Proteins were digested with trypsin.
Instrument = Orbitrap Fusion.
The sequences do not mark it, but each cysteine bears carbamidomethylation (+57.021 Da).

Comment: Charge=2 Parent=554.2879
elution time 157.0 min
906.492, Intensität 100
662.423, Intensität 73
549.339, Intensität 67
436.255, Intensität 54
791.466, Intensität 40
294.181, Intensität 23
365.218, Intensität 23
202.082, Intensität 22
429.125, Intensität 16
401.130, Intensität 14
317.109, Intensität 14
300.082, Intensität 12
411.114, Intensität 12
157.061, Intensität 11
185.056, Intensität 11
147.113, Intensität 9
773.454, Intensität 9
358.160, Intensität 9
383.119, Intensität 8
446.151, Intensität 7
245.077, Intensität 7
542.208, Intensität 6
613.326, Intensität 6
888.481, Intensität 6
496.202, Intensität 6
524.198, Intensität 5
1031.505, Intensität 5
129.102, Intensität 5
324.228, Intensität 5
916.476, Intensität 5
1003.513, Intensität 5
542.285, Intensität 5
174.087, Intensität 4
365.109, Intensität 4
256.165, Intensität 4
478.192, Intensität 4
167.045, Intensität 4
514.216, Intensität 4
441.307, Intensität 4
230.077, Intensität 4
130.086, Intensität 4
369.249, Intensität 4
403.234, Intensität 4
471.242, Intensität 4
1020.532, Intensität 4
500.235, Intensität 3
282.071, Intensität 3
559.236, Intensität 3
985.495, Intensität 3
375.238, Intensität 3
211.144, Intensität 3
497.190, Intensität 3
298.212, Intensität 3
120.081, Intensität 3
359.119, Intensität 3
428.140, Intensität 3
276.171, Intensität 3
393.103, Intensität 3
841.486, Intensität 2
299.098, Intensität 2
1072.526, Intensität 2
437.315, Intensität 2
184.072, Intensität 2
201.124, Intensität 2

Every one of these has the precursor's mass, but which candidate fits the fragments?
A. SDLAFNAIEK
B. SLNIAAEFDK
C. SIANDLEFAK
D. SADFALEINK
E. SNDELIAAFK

The answer is E, SNDELIAAFK.

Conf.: 0.99
Fragment ions: 120.08: imm. F; 129.10: y1-H2O+; 130.09: y1-NH3+; 147.11: y1+; 174.09: a2+; 184.07: b2-H2O+; 185.06: b2-NH3+; 202.08: b2+; 230.08: internal ND; 245.08: internal DE; 256.17: internal IAA; 276.17: y2-H2O+; 294.18: y2+; 298.21: internal LIA; 299.10: b3-H2O+; 300.08: b3-NH3+; 317.11: b3+; 358.16: internal DEL; 359.12: internal NDE; 365.22: y3+; 369.25: internal LIAA; 403.23: internal IAAF; 428.14: b4-H2O+; 429.13: b4-NH3+; 436.26: y4+; 446.15: b4+; 471.24: internal DELI; 542.21: b5-NH3+; 549.34: y5+; 559.24: b5+; 662.42: y6+; 773.45: y7-H2O+; 791.47: y7+; 888.48: y8-H2O+; 906.49: y8+; 1003.51: y9-NH3+; 1020.53: y9+